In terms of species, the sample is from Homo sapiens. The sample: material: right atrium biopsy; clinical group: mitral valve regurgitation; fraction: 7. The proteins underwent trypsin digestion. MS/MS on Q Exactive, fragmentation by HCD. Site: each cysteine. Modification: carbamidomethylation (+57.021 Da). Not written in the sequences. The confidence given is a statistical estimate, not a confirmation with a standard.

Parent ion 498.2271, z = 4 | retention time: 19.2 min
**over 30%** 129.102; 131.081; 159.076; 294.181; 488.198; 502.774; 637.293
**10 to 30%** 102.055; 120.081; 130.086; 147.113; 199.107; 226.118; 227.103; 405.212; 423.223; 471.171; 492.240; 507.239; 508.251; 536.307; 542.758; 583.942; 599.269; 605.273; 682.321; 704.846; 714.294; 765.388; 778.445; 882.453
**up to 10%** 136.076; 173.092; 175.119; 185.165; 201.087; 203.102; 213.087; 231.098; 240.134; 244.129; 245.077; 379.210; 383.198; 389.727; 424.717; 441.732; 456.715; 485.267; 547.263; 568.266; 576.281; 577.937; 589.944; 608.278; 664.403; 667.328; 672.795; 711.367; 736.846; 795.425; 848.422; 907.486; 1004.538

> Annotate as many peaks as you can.
131.081: a2
637.293: y5
159.076: b2
765.388: y6
102.055: E immonium
508.251: y4
599.269: y10-H2O^2+
507.239: y8^2+
542.758: y9^2+
704.846: y12-CH4SO^2+
120.081: F immonium
379.210: y3
736.846: y12^2+
383.198: y6^2+
568.266: y14^3+
672.795: y11^2+
608.278: y10^2+
576.281: y10-CH4SO^2+
424.717: y7-CH4SO^2+
456.715: y7^2+
848.422: y7-CH4SO
175.119: y1

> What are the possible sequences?
SAETEKEMATM[Oxidation]KEEFGR (prob. 0.99)

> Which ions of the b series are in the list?
b2.